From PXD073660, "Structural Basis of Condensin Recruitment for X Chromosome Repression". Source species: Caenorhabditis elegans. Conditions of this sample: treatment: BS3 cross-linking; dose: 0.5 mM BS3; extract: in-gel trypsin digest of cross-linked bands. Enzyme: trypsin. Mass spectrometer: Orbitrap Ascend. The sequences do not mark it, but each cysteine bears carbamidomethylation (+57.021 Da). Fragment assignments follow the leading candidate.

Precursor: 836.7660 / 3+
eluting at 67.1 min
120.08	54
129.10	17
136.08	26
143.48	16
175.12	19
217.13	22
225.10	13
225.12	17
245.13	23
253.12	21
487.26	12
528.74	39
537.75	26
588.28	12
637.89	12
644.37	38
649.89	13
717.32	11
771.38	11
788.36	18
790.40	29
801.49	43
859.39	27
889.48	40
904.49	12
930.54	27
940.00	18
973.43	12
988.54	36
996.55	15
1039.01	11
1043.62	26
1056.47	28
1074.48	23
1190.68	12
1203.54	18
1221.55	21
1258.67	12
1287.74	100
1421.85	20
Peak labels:
y7 801.49
y8 930.54
y9 1043.62
y10 1190.68
y11 1287.74
y11++ 644.37
b2 225.10
b5 588.28
b6 717.32
b7 788.36
b8 859.39
b9 973.43
b10 1074.48
b10++ 537.75
b11 1221.55
y1-H2O 129.10
b10-H2O 1056.47
b10-H2O++ 528.74
b11-H2O 1203.54
int. FP-CO 217.13
int. FP 245.13
int. PFIE 487.26
imm F 120.08
imm Y 136.08
Assignment: SHSYLEAANTFPFIEPLVTLMK
Match confidence: secure
Competing matches: none
Calculated monoisotopic mass: 2507.2770 Da; Source protein: Condensin complex subunit 1 (dpy-28, Q9U2M1); Protein positions: 299-320; Precursor neutral mass: 2507.276 Da; Specificity: one end was not made by the enzyme; Stretches of unproven order: S1-H2, S3-L5, P16-K22